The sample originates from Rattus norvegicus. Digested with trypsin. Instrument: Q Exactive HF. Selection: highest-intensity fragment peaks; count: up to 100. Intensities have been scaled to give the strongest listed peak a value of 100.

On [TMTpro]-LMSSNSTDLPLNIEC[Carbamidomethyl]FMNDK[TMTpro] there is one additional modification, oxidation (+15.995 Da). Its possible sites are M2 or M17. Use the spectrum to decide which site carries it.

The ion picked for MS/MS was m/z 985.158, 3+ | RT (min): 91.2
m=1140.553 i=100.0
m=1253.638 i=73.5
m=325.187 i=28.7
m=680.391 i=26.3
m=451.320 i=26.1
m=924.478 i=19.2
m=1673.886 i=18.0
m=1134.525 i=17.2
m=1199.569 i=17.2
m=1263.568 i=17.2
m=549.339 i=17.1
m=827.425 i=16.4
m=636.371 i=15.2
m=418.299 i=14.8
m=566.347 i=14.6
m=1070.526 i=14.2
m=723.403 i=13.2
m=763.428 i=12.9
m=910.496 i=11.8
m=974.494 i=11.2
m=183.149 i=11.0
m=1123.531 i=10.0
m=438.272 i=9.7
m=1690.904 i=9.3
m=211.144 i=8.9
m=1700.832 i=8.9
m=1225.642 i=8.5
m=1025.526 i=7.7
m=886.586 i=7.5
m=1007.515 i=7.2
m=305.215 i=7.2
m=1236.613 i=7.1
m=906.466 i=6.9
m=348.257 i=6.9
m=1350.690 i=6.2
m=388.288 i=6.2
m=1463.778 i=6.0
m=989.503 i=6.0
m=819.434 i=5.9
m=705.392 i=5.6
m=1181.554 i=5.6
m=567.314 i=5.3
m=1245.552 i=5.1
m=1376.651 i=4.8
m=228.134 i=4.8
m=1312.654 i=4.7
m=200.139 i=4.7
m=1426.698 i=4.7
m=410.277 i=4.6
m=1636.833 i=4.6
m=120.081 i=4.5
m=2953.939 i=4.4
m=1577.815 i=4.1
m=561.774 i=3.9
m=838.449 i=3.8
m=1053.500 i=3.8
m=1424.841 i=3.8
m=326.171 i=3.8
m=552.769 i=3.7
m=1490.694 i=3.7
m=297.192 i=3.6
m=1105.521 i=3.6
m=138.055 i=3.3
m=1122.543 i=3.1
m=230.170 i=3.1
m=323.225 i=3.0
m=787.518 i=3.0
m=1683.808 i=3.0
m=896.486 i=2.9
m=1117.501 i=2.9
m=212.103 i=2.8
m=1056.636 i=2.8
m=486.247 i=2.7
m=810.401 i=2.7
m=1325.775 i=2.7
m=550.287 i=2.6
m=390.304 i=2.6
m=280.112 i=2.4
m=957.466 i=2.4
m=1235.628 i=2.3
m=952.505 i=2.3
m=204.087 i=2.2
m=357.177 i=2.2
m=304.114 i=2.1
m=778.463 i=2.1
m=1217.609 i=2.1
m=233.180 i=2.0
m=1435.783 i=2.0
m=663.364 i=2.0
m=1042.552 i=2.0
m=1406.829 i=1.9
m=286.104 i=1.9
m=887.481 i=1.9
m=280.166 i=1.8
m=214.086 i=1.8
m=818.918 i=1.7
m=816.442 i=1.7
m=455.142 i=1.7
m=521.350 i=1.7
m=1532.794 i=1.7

The modification is located at M17, i.e. [TMTpro]-LMSSNSTDLPLNIEC[Carbamidomethyl]FM[Oxidation]NDK[TMTpro]. Take b(6) at 924.478, b(8) at 1140.553 and b(9) at 1253.638: this evidence fits M17 and not M2.

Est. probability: 0.99
Identified fragments: y(1) +K[TMTpro] (451.320), y(2) +D (566.347), y(3) +N (680.391), y(4) +M[Oxidation] (827.425), y(5) +F (974.494), y(6) +C[Carbamidomethyl] (1134.525), y(7) +E (1263.568), y(8) +I (1376.651), y(9) +N (1490.694), y(11) +PL (1700.832), b(1) +[TMTpro]-L (418.299), b(2) +M (549.339), b(3) +S (636.371), b(4) +S (723.403), b(6) +NS (924.478), b(7) +T (1025.526), b(8) +D (1140.553), b(9) +L (1253.638), b(10) +P (1350.690), b(11) +L (1463.778), b(12) +N (1577.815), b(13) +I (1690.904), y(3)-NH3 (663.364), y(4)-CH4SO (763.428), y(4)-NH3 (810.401), y(5)-CH4SO (910.496), y(5)-NH3 (957.466), y(6)-CH4SO (1070.526), y(6)-NH3 (1117.501), y(7)-CH4SO (1199.569), y(7)-H2O (1245.552), y(8)-CH4SO (1312.654), y(9)-CH4SO (1426.698), y(11)-CH4SO (1636.833), y(11)-NH3 (1683.808), b(4)-H2O (705.392), b(5)-H2O (819.434), b(6)-H2O (906.466), b(7)-H2O (1007.515), b(8)-H2O (1122.543), b(8)-NH3 (1123.531), b(9)-H2O (1235.628), b(9)-NH3 (1236.613), b(13)-NH3 (1673.886), a(1) (390.304), a(2) (521.350), a(6) (896.486), a(9) (1225.642), a(11) (1435.783), internal LP-CO (183.149), internal LN-CO (200.139), internal LP (211.144), internal LN (228.134), internal STD-H2O (286.104), internal STD (304.114), internal PLN (325.187), internal DLP (326.171), internal NIE (357.177), internal LPLN (438.272), internal C[Carbamidomethyl]FM[Oxidation] (455.142), internal PLNIE (567.314), imm F (120.081), whole tag (305.215)